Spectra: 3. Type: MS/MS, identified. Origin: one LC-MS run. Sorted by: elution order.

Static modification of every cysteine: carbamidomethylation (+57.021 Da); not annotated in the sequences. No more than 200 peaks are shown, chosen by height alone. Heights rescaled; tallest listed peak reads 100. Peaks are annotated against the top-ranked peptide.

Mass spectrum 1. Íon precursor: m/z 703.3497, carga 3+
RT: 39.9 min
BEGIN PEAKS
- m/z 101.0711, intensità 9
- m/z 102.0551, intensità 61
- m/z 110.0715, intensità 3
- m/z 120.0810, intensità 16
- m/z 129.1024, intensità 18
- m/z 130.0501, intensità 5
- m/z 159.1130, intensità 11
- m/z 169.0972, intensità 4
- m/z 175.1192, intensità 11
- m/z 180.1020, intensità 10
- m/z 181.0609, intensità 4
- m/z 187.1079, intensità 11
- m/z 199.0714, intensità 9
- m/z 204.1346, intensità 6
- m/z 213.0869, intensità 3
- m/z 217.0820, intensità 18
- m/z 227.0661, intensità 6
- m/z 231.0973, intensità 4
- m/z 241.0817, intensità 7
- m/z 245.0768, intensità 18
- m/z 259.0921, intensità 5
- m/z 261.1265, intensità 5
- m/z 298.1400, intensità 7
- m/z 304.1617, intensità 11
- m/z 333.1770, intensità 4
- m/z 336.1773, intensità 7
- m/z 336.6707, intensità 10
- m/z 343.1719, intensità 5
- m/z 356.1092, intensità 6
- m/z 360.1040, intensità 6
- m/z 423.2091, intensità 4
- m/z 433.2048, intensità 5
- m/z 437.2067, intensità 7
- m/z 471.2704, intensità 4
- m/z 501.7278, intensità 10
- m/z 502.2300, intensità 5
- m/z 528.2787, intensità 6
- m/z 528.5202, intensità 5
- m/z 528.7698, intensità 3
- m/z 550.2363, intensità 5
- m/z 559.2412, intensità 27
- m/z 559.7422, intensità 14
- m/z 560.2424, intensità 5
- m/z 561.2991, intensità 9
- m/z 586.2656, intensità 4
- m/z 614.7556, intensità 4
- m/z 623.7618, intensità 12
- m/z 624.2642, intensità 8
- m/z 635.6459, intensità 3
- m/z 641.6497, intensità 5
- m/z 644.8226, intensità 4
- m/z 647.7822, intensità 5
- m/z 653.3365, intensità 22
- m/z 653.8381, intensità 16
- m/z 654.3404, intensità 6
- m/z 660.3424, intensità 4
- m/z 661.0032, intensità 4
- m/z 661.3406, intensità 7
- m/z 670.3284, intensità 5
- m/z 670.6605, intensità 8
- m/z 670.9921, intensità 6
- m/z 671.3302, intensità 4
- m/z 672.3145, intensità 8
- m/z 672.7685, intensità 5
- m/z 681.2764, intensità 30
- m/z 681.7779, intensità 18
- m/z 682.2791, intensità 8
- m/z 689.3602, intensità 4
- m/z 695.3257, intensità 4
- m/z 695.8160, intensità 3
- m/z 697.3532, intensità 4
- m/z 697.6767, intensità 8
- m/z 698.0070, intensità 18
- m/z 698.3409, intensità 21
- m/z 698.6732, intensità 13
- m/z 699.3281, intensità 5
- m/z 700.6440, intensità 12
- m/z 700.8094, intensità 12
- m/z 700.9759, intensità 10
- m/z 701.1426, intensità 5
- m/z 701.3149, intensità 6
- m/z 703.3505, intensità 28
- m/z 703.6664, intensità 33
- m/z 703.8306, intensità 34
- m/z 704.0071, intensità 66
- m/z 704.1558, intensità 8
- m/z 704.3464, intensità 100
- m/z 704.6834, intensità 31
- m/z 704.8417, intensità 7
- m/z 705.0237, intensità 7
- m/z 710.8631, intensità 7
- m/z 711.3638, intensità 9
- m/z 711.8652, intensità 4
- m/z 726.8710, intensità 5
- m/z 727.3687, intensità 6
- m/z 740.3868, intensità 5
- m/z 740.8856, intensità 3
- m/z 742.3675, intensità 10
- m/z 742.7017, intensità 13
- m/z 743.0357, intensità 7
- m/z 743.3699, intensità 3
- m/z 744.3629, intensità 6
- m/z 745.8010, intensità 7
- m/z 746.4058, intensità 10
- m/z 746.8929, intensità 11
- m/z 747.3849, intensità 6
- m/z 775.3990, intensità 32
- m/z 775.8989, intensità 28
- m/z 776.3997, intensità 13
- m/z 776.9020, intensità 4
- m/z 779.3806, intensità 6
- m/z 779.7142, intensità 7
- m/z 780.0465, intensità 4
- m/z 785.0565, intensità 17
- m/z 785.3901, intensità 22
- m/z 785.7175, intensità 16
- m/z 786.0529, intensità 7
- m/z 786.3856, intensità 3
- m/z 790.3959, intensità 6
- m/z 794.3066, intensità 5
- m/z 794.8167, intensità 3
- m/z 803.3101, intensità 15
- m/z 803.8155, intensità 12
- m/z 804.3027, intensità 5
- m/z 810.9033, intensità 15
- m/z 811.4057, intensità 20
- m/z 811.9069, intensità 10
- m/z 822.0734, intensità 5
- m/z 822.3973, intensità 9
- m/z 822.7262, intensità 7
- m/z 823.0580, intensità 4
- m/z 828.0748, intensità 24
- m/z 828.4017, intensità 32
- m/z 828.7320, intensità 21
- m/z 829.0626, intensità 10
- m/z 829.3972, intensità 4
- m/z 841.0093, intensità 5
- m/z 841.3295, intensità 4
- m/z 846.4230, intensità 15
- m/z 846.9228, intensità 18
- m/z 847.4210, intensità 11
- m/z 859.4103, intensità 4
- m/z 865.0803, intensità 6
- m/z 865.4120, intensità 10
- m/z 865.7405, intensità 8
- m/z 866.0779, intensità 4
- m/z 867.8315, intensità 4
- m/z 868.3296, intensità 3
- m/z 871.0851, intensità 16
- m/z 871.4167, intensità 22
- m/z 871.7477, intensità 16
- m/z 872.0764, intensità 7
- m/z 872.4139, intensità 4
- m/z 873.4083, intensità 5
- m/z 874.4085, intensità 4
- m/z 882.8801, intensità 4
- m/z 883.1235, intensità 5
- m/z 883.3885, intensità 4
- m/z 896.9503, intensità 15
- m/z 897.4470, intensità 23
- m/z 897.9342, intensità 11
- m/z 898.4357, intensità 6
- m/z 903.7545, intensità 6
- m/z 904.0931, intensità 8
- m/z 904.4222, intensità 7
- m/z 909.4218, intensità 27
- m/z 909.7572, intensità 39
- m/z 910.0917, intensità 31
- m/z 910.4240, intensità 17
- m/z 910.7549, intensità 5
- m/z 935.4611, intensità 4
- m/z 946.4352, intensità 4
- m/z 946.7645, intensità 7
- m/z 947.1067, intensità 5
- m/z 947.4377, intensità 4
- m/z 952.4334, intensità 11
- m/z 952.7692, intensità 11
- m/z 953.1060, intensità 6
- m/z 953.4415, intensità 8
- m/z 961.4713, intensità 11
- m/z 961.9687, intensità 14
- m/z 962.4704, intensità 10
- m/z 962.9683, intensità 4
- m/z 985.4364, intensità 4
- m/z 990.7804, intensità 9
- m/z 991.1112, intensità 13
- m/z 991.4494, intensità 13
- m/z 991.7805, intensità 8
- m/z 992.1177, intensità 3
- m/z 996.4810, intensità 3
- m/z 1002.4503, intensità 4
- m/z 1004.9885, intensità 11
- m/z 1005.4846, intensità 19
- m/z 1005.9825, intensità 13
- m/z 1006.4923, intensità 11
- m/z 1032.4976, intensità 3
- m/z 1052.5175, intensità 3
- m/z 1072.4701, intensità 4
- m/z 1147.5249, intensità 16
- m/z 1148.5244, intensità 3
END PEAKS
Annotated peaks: imm. E (102.0551); parent^3+ (703.3505); y17^2+ isotope (897.4470); parent-NH3^3+ 2nd isotope (698.3409); y15^2+ isotope (811.4057); y19^2+ isotope (1005.4846); y16^2+ isotope (846.9228); parent-NH3^3+ isotope (698.0070); y15^2+ (810.9033); y17^2+ (896.9503); y16^2+ (846.4230); y18^2+ isotope (961.9687); y19^2+ 2nd isotope (1005.9825); parent-NH3^3+ 3rd isotope (698.6732); y18^2+ (961.4713); y19^2+ (1004.9885); a2 (159.1130); y1 (175.1192); y16^2+ 2nd isotope (847.4210); b2 (187.1079); y19^2+ 3rd isotope (1006.4923); y15^2+ 2nd isotope (811.9069); y18^2+ 2nd isotope (962.4704); y13^2+ isotope (711.3638); y19^3+ isotope (670.6605); parent-NH3^3+ (697.6767); y13^2+ (710.8631); b3-H2O (298.1400); y19^3+ 2nd isotope (670.9921); y19^3+ (670.3284); y8 (935.4611); y18^2+ 3rd isotope (962.9683); y13^2+ 2nd isotope (711.8652); b2-H2O (169.0972); parent-H2O^3+ (697.3532); y12^2+ (660.3424); y19^3+ 3rd isotope (671.3302); y19-NH3^2+ (996.4810)
Matches: {"VSETAEATANKAAEMKEATR": 0.90}
Error: +2.7 ppm; Precursor neutral mass: 2107.027 Da
Looks chimeric with: IM(ox)DNQSEQLEGK, charge 2, m/z 704.32; its peaks: y2 (204.1346); b2 (261.1265); y3 (333.1770); y7 (790.3959); y9 (1032.4976); y10 (1147.5249)

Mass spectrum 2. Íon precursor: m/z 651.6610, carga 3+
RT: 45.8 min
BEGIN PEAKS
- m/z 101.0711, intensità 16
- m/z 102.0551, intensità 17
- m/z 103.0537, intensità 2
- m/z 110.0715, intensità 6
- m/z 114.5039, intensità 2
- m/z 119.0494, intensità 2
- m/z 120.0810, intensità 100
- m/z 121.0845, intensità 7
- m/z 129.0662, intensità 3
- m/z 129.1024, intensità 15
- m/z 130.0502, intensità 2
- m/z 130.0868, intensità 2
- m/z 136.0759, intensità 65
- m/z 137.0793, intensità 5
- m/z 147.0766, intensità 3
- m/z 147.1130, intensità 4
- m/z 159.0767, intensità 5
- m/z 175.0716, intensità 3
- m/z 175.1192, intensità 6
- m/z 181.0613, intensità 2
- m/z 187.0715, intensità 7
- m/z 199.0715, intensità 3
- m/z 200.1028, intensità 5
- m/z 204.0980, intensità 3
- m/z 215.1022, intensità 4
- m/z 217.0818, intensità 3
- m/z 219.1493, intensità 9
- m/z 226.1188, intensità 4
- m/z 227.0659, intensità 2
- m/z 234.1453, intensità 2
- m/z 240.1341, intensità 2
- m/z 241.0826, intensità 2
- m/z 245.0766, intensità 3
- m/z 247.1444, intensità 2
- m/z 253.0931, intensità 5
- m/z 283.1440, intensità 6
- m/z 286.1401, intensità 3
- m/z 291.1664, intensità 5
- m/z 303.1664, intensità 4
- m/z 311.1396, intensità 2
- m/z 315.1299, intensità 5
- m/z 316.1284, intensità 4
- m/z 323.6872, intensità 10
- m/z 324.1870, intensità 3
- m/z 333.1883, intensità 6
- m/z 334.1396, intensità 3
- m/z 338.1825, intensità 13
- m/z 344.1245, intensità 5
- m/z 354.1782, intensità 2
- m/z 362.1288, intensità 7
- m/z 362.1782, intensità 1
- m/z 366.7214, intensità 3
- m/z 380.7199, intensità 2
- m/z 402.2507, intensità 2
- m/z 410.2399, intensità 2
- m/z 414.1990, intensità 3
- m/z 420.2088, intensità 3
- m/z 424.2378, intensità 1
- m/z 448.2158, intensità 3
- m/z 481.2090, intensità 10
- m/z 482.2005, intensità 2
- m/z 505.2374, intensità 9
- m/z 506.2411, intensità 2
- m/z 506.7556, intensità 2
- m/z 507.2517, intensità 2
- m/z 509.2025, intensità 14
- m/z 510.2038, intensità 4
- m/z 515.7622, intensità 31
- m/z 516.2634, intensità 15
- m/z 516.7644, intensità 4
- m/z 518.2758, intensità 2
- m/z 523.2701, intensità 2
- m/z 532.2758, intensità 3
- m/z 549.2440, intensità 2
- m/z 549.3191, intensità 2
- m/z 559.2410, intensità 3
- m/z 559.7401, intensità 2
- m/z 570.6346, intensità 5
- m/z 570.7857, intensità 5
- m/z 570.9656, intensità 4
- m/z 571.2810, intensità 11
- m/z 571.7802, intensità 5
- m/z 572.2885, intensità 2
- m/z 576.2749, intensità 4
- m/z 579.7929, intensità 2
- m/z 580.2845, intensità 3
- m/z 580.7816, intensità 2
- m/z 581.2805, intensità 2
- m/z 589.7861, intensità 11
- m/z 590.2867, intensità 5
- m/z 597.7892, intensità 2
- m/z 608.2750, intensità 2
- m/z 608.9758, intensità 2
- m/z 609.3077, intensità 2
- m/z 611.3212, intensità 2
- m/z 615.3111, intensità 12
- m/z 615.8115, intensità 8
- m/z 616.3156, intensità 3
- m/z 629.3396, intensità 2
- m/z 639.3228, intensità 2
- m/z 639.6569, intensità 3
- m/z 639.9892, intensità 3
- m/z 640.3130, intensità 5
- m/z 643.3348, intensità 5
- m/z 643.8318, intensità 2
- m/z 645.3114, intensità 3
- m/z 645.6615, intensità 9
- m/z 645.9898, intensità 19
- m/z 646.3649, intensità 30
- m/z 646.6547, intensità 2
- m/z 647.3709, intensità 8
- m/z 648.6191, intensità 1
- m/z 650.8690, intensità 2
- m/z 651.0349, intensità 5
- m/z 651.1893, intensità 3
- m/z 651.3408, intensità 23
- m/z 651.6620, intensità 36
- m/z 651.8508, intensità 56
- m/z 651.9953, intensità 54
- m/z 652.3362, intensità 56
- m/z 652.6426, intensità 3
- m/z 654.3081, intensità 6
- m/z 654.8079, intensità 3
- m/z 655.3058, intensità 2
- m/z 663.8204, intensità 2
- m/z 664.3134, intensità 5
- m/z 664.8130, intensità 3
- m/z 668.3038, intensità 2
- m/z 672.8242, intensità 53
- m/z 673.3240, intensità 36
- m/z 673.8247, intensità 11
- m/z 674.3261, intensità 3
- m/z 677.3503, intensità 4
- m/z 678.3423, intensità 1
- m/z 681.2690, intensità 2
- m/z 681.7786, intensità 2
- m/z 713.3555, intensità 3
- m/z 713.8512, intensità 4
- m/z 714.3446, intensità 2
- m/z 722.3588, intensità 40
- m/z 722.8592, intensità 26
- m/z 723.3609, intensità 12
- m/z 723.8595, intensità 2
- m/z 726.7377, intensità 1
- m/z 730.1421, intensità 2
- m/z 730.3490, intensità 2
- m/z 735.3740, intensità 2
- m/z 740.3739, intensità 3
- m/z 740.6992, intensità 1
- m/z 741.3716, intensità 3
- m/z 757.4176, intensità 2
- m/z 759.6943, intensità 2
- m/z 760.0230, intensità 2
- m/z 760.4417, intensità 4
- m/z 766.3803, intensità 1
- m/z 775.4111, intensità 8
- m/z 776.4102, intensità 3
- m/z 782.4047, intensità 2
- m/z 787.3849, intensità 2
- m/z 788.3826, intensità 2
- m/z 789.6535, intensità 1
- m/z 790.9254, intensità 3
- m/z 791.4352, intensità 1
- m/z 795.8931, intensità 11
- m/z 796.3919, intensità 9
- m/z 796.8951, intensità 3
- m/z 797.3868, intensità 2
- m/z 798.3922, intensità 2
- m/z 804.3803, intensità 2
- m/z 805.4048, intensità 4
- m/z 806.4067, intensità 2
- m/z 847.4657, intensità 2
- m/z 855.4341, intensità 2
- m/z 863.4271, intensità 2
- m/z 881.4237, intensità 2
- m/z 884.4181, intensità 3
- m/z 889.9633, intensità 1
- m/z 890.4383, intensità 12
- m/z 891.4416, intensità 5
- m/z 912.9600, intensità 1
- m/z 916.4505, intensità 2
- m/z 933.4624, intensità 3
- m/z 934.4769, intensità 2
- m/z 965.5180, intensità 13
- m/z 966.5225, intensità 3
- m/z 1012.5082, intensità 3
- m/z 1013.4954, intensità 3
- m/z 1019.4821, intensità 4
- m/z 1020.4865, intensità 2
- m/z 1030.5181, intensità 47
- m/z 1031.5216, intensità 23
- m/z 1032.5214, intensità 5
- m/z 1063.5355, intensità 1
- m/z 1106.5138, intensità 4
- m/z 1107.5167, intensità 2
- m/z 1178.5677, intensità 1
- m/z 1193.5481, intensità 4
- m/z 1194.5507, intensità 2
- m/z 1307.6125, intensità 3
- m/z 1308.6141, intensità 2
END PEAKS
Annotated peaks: imm. F (120.0810); parent^3+ isotope (651.9953); parent^3+ (651.6620); y5 (646.3649); parent-NH3^3+ (645.9898); imm. E (102.0551); y7 (890.4383); b11^2+ (589.7861); y5^2+ (323.6872); parent-H2O^3+ (645.6615); y5 isotope (647.3709); y6 (775.4111); imm. F isotope (121.0845); b12^2+ (654.3081); y1 (175.1192); b11^2+ isotope (590.2867); y7 isotope (891.4416); y9 (1106.5138); y8 (1019.4821); y10 (1193.5481); b7 (760.4417); b10^2+ (532.2758); b12^2+ isotope (654.8079); b12 (1307.6125); y16^2+ (933.4624); b12-H2O^2+ (645.3114); y5^2+ isotope (324.1870); b2 (175.0716); a2 (147.0766); y6 isotope (776.4102); y4 (549.3191); b10-H2O^2+ (523.2701); y10 isotope (1194.5507); b7^2+ (380.7199); b8 (847.4657); y9 isotope (1107.5167); b16-NH3^2+ (881.4237); b6-H2O (629.3396); y3 (402.2507); y8 isotope (1020.4865); b12 isotope (1308.6141); b12^2+ 2nd isotope (655.3058); b8^2+ (424.2378); b10 (1063.5355); y15^2+ (889.9633); b11 (1178.5677)
Matches: {"SSSRKTISSEDEPFNLR": 0.99}
Error: +0.6 ppm; Precursor neutral mass: 1951.961 Da

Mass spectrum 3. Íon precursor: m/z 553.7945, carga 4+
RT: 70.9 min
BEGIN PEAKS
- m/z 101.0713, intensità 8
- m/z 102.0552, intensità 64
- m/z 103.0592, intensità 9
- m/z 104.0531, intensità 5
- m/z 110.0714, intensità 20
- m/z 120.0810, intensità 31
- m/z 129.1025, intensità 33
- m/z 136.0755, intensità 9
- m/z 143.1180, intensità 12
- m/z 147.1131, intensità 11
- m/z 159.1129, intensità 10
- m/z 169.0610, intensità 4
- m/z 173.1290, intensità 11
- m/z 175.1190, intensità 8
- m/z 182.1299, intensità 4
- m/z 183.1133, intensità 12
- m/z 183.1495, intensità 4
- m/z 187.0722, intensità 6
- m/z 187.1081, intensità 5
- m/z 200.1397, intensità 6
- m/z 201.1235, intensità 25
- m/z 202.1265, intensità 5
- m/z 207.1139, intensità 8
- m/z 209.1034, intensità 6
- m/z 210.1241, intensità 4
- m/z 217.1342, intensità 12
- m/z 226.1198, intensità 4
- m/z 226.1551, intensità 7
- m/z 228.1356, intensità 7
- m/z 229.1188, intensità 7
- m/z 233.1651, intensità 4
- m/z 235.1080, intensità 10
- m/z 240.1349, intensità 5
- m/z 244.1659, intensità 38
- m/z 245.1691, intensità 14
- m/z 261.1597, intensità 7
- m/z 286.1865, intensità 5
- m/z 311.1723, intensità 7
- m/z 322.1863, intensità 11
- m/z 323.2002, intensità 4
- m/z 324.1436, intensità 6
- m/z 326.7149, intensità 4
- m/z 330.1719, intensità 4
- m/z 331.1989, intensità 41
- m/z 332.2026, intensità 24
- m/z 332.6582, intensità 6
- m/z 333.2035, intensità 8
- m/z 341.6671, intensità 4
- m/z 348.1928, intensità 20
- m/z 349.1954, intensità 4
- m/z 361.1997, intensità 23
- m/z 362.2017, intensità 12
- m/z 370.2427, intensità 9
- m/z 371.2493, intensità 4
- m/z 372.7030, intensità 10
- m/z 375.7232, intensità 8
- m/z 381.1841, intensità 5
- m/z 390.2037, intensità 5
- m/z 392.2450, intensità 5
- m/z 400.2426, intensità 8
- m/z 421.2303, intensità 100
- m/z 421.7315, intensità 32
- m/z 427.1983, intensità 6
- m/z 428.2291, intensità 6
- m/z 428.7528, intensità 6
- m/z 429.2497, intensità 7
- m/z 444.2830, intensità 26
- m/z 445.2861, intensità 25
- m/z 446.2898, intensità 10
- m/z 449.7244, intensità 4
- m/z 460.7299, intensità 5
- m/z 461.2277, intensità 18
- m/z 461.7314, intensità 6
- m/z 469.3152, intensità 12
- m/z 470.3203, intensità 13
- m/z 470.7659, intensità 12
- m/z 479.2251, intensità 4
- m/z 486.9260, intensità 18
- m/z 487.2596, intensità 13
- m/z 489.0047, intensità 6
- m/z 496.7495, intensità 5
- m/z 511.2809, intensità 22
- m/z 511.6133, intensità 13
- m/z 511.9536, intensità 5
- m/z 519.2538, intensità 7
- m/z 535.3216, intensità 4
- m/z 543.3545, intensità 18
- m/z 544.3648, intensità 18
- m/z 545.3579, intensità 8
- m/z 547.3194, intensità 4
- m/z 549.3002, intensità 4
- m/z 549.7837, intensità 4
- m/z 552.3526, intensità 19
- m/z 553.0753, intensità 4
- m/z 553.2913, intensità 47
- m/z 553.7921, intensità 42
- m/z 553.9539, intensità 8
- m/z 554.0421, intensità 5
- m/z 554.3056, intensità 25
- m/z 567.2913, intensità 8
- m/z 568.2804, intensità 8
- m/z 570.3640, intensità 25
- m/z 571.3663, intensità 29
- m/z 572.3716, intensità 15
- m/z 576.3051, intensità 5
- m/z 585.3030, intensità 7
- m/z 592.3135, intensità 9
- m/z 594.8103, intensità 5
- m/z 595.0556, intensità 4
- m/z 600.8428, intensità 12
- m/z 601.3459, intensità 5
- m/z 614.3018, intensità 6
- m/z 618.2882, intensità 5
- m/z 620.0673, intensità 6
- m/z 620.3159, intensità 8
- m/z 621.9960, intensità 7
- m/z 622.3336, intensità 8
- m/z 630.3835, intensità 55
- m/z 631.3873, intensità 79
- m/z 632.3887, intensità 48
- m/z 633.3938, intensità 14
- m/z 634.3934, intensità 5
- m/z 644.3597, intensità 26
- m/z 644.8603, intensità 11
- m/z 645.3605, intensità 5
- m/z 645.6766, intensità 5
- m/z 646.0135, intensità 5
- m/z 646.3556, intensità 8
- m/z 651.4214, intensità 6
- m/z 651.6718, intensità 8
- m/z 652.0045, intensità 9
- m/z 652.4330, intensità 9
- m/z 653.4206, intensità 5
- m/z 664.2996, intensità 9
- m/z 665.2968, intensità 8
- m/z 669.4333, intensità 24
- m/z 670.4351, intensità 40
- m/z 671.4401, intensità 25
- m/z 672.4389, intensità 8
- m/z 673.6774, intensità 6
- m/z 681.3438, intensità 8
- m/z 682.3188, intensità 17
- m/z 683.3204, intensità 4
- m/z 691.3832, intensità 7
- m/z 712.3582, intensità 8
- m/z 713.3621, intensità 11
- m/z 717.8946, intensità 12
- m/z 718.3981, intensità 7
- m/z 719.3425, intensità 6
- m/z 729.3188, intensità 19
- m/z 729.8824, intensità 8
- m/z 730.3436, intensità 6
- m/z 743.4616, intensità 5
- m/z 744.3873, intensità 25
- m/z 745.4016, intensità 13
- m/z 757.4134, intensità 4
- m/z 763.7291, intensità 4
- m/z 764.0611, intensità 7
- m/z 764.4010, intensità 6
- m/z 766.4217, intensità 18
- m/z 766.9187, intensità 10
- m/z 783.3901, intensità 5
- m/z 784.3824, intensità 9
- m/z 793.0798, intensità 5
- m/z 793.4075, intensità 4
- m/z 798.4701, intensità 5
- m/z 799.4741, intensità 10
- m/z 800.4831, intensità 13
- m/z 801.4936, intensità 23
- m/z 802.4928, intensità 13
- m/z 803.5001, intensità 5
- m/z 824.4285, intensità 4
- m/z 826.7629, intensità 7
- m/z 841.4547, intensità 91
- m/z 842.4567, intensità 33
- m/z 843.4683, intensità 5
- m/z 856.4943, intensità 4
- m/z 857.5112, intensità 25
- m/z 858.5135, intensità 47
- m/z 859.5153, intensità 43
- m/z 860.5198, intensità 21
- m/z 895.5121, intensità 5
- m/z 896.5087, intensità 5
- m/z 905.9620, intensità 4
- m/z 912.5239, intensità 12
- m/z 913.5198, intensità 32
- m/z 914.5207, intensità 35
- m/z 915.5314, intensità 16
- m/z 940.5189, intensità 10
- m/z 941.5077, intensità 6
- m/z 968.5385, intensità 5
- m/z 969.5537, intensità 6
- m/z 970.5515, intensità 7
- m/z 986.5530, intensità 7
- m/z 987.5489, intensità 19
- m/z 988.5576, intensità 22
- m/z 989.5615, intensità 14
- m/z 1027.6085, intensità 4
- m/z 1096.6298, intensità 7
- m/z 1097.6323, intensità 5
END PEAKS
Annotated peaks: y7^2+ (421.2303); y7 (841.4547); imm. E (102.0552); parent^4+ (553.7921); y7 isotope (842.4567); y7^2+ isotope (421.7315); imm. F (120.0810); y11^2+ (644.3597); y13^3+ (511.2809); internal SFL (348.1928); y13^2+ (766.4217); y13^3+ isotope (511.6133); a2 (183.1133); y10^2+ (600.8428); y12^2+ (717.8946); y8^2+ (470.7659); y11^2+ isotope (644.8603); y13^2+ isotope (766.9187); y6^2+ (372.7030); y8 (940.5189); b6-NH3 (664.2996); internal PFSFL (592.3135); imm. E isotope (103.0592); b6 (681.3438); y1 (175.1190); imm. Q (101.0713); b5 (567.2913); y12^2+ isotope (718.3981); y4 (519.2538); internal PFSFLV (691.3832); b6-NH3^2+ (332.6582); parent^4+ isotope (554.0421); y11^2+ 2nd isotope (645.3605); y10^2+ isotope (601.3459); b7-NH3^2+ (381.1841); internal SFL isotope (349.1954); y13-H2O^2+ (757.4134); y14^3+ (549.3002); y7-NH3 (824.4285)
Matches: {"(pyro)-QVKNNNPFSFLVPPKESQR": 0.99}
Error: +2.4 ppm; Precursor neutral mass: 2211.149 Da
Looks chimeric with: KQIVTVEGGLSVISPK, charge 3, m/z 552.33; its peaks: y1 (147.1131); y2 (244.1659); y3 (331.1989); y4 (444.2830); b4 (469.3152); y5 (543.3545); b5 (570.3640); y6 (630.3835); b6 (669.4333); b7 (798.4701); y9 (857.5112); b9 (912.5239); y10 (986.5530)

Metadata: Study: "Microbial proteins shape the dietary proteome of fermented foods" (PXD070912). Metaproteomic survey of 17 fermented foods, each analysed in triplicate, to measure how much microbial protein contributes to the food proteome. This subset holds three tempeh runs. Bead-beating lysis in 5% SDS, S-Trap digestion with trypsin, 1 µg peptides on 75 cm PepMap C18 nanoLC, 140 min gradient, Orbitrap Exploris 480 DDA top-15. Proteins were proteolysed with trypsin. Note that the data were acquired on Orbitrap Exploris 480 with HCD fragmentation.